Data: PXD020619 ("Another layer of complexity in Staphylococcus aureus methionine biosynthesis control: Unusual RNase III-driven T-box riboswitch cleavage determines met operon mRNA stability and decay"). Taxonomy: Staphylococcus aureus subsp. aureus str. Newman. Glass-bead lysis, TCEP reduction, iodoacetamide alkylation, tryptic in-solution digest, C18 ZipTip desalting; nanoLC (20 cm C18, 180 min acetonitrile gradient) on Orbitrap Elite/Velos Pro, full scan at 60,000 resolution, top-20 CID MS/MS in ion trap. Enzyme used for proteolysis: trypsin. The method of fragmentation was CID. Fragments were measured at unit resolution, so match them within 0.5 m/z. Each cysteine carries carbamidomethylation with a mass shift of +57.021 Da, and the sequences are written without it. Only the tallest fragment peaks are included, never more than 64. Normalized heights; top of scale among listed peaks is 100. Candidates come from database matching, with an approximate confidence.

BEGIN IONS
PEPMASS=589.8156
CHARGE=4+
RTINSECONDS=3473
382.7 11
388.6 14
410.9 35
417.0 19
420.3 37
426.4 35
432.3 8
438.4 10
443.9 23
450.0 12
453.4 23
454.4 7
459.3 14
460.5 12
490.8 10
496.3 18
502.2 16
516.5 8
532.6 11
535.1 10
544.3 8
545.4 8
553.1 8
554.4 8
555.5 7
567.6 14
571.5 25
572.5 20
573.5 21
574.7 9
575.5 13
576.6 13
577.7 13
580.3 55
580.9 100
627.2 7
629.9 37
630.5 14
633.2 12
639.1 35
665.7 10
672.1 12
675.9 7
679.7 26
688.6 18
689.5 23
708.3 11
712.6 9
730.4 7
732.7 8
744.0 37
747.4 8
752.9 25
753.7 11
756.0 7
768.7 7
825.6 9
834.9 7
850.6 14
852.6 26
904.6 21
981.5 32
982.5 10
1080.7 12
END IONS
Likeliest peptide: EK(+8)K(+8)PVSINHNIVEYNDGTFK(+8)
Probability correct: 0.60
Fragment matches: b11^3+ = 426.4 | y5 = 575.5 | b11-18^2+ = 629.9 | b11^2+ = 639.1 | b12^2+ = 688.6 | y6 = 689.5 | b13-18^2+ = 744.0 | b13^2+ = 752.9 | b14^2+ = 834.9 | y7 = 852.6 | y8 = 981.5 | y8 isotope = 982.5 | y9 = 1080.7